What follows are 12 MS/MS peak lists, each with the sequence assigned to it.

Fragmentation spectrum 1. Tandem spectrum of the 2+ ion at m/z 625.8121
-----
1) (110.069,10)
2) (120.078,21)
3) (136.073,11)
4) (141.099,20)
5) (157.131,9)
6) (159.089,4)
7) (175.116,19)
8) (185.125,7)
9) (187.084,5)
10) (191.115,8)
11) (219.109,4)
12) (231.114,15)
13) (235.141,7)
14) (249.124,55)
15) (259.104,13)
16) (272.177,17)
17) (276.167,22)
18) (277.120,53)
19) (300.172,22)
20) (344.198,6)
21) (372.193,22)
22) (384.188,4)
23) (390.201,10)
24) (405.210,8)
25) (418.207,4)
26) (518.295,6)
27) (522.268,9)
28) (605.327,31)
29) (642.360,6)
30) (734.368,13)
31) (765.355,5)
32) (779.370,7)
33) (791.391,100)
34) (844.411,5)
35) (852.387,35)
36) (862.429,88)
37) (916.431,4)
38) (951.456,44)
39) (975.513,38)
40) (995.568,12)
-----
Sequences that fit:
1) LWVSNESPYR (0.99)
Modifications: none
Monoisotopic mass: 1249.6091 Da
Precursor error: +0.4 ppm
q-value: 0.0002
Interpreted peaks:
a2: 272.177
b2: 300.172
y3-NH3: 418.207
y4: 522.268
y6: 765.355
y7: 852.387
y8: 951.456

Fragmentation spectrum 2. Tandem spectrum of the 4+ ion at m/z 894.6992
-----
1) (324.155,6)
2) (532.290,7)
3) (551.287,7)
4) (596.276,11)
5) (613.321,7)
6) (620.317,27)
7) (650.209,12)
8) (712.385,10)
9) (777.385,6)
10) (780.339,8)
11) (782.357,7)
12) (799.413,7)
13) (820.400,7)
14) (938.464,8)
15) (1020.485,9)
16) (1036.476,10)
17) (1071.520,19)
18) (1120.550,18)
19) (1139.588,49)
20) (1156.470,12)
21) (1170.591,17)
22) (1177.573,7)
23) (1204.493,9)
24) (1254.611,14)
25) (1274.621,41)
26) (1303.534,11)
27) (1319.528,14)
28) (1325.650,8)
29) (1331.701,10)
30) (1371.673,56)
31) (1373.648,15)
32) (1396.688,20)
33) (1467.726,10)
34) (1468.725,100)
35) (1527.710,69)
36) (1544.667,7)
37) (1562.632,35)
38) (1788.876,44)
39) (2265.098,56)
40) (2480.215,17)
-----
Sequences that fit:
1) LVVEEAAPPRPGDPPQEVPEPPPGPQTFDWQAK (0.90)
Modifications: none
Monoisotopic mass: 3574.7732 Da
Precursor error: -1.6 ppm
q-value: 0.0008
Interpreted peaks:
internal PEP: 324.155
y4: 532.290
internal PPQEV: 551.287
internal PPRPGD: 620.317
b7: 712.385
y9: 1120.550
y10: 1177.573
y11: 1274.621
b13: 1331.701
y12: 1371.673
y13: 1468.725

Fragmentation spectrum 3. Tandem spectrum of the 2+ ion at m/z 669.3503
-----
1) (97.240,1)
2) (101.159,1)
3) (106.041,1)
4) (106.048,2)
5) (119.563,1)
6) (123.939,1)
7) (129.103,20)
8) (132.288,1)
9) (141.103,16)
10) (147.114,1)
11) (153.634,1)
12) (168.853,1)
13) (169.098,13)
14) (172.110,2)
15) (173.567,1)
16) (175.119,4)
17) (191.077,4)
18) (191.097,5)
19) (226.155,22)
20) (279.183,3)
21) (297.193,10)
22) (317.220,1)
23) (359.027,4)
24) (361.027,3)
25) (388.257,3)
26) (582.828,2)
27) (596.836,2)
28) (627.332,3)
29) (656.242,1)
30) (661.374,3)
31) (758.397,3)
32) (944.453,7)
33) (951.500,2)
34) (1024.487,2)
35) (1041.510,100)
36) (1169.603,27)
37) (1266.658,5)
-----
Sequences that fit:
1) APKPGEQQAAAGGR (0.90)
Modifications: none
Monoisotopic mass: 1336.6848 Da
Precursor error: +1.0 ppm
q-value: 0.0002
Interpreted peaks:
a2: 141.103
b2: 169.098
y1: 175.119
internal PK: 226.155
b3-H2O: 279.183
b3: 297.193
y8: 758.397
y10: 944.453
y11-NH3: 1024.487
y11: 1041.510
y12: 1169.603
y13: 1266.658

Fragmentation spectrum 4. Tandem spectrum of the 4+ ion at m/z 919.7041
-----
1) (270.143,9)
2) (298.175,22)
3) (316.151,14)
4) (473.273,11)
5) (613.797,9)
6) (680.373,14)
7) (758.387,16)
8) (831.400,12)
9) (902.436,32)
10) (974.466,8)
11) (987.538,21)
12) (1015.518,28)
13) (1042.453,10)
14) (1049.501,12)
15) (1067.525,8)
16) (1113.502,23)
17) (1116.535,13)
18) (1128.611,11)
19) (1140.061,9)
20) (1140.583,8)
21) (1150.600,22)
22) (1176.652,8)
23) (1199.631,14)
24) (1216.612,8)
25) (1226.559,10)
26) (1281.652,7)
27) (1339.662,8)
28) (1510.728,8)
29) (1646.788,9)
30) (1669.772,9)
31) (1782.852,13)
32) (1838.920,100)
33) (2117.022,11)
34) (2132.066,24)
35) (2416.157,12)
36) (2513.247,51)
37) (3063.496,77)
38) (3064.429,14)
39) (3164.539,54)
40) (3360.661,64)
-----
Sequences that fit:
1) (ac)-TATPVTPSAASHPHFPTSSLHDLMYGHIYASALR (0.90)
Modifications: acetylation on the N-terminus
Monoisotopic mass: 3674.7940 Da
Precursor error: -1.8 ppm
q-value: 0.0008
Interpreted peaks:
internal ATP: 270.143
internal TPV: 298.175
b3: 316.151
y6: 680.373
y9: 987.538
b20++: 1015.518
y20++: 1140.061
y10: 1150.600
y11: 1281.652
y19: 2132.066
y21: 2416.157
y22: 2513.247
y28: 3063.496
y29: 3164.539
y31: 3360.661

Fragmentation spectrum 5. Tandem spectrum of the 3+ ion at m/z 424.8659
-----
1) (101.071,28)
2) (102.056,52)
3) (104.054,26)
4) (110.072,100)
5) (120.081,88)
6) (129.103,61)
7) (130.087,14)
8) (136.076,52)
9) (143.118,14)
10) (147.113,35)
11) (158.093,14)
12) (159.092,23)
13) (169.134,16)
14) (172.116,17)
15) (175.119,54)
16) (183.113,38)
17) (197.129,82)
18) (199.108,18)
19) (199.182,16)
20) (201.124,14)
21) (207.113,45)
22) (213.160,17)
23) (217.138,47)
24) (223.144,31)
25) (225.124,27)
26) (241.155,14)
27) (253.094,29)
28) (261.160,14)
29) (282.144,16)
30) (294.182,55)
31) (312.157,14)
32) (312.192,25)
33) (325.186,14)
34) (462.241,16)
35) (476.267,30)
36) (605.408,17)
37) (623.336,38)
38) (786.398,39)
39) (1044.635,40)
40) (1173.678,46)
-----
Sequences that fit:
1) SFDHYFGMLR (0.90)
Modifications: none
Monoisotopic mass: 1271.5757 Da
Precursor error: +0.1 ppm
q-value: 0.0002
Interpreted peaks:
M immonium: 104.054
H immonium: 110.072
F immonium: 120.081
Y immonium: 136.076
y1-NH3: 158.093
y1: 175.119
a2: 207.113
y4: 476.267
y5: 623.336
y6: 786.398

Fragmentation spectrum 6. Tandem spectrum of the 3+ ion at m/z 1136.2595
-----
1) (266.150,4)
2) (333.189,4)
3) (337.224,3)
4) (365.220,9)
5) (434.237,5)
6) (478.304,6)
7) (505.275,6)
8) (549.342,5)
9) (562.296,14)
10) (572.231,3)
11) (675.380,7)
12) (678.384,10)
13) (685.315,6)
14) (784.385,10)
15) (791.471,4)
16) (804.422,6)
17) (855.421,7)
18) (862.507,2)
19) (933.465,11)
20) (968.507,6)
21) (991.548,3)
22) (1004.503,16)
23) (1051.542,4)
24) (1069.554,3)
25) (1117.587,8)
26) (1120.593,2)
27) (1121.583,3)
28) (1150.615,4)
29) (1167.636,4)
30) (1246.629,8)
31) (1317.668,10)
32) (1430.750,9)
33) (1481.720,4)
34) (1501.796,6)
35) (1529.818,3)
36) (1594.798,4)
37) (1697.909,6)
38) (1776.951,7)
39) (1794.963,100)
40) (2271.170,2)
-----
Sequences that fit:
1) ADAGGEALVALTVDDTIPPAVLAEIAEEIGATSAR (0.99)
Modifications: none
Monoisotopic mass: 3405.7515 Da
Precursor error: +1.5 ppm
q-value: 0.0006
Interpreted peaks:
internal PPA: 266.150
y3: 333.189
internal PPAV: 365.220
y4: 434.237
internal PPAVL: 478.304
y5: 505.275
internal PPAVLA: 549.342
y6: 562.296
b7: 572.231
y7: 675.380
b8: 685.315
b9: 784.385
y8: 804.422
b10: 855.421
y9: 933.465
b11: 968.507
y10: 1004.503
b12-H2O: 1051.542
b12: 1069.554
y11: 1117.587
b13-H2O: 1150.615
y12: 1246.629
y13: 1317.668
y14: 1430.750
b16-H2O: 1481.720
y15: 1529.818
b17-H2O: 1594.798
y17: 1697.909
y18-H2O: 1776.951
y18: 1794.963

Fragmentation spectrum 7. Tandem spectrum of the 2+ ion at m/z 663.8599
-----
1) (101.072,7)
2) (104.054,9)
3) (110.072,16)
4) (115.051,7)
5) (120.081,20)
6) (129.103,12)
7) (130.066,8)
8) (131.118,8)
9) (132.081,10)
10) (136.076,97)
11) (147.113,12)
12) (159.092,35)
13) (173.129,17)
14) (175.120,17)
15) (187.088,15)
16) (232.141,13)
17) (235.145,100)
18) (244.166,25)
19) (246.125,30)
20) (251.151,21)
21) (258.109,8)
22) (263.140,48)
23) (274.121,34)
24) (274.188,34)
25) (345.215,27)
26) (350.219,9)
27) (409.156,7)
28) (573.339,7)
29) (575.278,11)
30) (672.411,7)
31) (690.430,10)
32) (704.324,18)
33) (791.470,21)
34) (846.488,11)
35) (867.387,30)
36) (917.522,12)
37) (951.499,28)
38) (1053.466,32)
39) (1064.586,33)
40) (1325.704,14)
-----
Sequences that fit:
1) YVLC(cam)TFVVTPK (0.99)
Modifications: carbamidomethylation on C4
Monoisotopic mass: 1325.7053 Da
Precursor error: -0.1 ppm
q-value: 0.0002
Interpreted peaks:
F immonium: 120.081
y1-H2O: 129.103
Y immonium: 136.076
y1: 147.113
a2: 235.145
y2: 244.166
b2: 263.140
internal LC(cam): 274.121
y3: 345.215
internal C(cam)TF: 409.156
y6-H2O: 672.411
y7: 791.470
y8: 951.499
y9: 1064.586

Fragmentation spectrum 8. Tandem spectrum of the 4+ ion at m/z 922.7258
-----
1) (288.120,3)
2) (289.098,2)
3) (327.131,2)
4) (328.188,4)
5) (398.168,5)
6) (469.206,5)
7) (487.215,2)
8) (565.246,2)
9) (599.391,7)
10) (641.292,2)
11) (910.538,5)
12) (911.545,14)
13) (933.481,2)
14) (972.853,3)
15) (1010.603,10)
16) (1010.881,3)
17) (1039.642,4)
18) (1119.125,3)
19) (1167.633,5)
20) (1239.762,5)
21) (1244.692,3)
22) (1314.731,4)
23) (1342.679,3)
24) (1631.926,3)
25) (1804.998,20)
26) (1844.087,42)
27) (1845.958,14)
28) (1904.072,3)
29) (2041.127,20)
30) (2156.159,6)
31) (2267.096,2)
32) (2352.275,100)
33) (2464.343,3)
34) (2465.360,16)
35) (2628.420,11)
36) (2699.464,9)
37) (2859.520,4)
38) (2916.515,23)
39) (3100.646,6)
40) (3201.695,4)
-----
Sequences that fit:
1) TADGAATALGC(cam)AYLPVDHVPVTERPDGLRPALGLVD (0.90)
Modifications: carbamidomethylation on C11
Monoisotopic mass: 3686.8726 Da
Precursor error: +0.4 ppm
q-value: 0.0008
Interpreted peaks:
b3: 288.120
internal GC(cam)A: 289.098
b4-H2O: 327.131
y3-H2O: 328.188
b5-H2O: 398.168
b6-H2O: 469.206
b6: 487.215
b8-H2O: 641.292
y27+++: 972.853
y10: 1010.603
y21-H2O++: 1119.125
y22-H2O++: 1167.633
y24++: 1314.731
y17: 1804.998
y18: 1904.072
y19: 2041.127
y20: 2156.159
y22: 2352.275
y23: 2465.360
y24: 2628.420
y25: 2699.464
y26: 2859.520
y27: 2916.515
y29: 3100.646
y30: 3201.695

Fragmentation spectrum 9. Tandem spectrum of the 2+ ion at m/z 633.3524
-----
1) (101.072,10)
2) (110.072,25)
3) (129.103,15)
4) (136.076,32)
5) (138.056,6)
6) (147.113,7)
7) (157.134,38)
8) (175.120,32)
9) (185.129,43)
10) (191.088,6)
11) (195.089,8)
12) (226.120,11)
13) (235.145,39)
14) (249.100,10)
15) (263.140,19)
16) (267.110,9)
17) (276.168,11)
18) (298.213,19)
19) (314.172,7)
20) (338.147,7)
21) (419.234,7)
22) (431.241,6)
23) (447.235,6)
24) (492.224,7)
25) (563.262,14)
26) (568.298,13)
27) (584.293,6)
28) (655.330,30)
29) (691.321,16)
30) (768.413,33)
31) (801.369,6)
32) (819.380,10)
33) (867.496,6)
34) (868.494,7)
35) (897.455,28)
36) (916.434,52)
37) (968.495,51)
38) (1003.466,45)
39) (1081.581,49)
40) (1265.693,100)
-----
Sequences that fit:
1) AILAELSHQQR (0.99)
Modifications: none
Monoisotopic mass: 1264.6888 Da
Precursor error: +1.2 ppm
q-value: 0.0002
Interpreted peaks:
Q immonium: 101.072
H immonium: 110.072
a2: 157.134
y1: 175.120
b2: 185.129
b3: 298.213
internal LAE: 314.172
y3: 431.241
y4: 568.298
y5: 655.330
y6: 768.413
y7: 897.455
y8: 968.495
y9: 1081.581

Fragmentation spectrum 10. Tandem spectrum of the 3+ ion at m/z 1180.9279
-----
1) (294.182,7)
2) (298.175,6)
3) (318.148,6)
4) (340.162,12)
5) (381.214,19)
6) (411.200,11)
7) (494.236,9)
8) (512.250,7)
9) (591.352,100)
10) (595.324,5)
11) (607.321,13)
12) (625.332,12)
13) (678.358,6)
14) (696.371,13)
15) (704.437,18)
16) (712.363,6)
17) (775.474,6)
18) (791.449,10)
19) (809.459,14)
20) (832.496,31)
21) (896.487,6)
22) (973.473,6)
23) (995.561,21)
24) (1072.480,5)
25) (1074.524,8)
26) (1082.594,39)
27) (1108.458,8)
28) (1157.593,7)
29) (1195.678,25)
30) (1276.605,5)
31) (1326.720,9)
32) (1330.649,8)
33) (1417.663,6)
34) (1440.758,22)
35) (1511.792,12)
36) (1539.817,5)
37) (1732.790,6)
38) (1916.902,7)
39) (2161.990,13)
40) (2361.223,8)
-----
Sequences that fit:
1) AIPGGQATISGGFTQQSAEDLANMLSYGALPLSFK (0.99)
Modifications: none
Monoisotopic mass: 3539.7606 Da
Precursor error: +0.3 ppm
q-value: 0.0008
Interpreted peaks:
y2: 294.182
internal PLS: 298.175
internal PGGQ: 340.162
y3: 381.214
internal PGGQA: 411.200
internal PGGQAT: 512.250
y5: 591.352
b7: 595.324
b8-H2O: 678.358
b8: 696.371
y6: 704.437
y7: 775.474
b9-H2O: 791.449
b9: 809.459
y8: 832.496
b10: 896.487
y9: 995.561
y10: 1082.594
b13: 1157.593
y11: 1195.678
y12: 1326.720
y13: 1440.758
y14: 1511.792
b20: 1916.902

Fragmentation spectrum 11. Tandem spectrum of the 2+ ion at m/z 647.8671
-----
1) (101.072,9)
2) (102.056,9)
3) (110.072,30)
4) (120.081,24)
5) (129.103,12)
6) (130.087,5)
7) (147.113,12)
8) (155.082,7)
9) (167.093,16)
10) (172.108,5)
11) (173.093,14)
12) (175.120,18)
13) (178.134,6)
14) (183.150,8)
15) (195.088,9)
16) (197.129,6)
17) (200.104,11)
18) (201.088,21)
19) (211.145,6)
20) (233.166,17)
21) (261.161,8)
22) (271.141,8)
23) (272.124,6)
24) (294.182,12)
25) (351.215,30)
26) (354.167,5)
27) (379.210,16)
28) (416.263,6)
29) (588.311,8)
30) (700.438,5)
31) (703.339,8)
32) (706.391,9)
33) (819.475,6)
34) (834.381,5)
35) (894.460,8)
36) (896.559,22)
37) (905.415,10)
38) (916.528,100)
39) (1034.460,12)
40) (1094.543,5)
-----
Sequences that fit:
1) LAGHPIFVLGDR (0.90)
Modifications: none
Monoisotopic mass: 1293.7194 Da
Precursor error: +0.2 ppm
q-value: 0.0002
Interpreted peaks:
H immonium: 110.072
F immonium: 120.081
y1: 175.120
a4: 351.215
b4: 379.210
y6: 706.391
y7: 819.475
y8: 916.528

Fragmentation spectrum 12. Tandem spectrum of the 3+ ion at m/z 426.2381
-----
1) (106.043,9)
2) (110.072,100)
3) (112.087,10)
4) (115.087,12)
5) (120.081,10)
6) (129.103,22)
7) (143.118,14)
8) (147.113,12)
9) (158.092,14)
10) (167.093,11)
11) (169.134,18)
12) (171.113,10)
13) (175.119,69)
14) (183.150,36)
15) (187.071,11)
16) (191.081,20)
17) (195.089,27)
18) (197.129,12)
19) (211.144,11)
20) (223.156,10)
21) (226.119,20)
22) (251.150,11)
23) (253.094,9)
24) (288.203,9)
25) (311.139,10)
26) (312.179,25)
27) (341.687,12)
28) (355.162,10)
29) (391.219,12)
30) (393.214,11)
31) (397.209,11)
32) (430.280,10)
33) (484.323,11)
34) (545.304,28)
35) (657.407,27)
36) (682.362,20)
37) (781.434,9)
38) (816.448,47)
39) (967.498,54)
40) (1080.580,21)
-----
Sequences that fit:
1) VPLGEVHDALAR (0.99)
Modifications: none
Monoisotopic mass: 1275.6935 Da
Precursor error: -0.8 ppm
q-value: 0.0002
Interpreted peaks:
H immonium: 110.072
R-NH3 immonium: 112.087
internal LG-CO: 143.118
y1-NH3: 158.092
a2: 169.134
internal LG: 171.113
y1: 175.119
internal PL-CO: 183.150
internal GE: 187.071
b2: 197.129
internal PL: 211.144
internal HD: 253.094
y6++: 341.687
y7++: 391.219
y11+++: 393.214
internal PLGE: 397.209
y4: 430.280
y5: 545.304
y6: 682.362
y7: 781.434
y9: 967.498
y10: 1080.580

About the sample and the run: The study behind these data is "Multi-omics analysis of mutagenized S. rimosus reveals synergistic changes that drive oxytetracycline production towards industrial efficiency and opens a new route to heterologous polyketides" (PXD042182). The material is from Streptomyces rimosus subsp. rimosus. The peptides result from digestion with trypsin. Instrument = Q Exactive HF. Processing: isotope clusters collapsed and converted to charge 1; other peaks left as measured.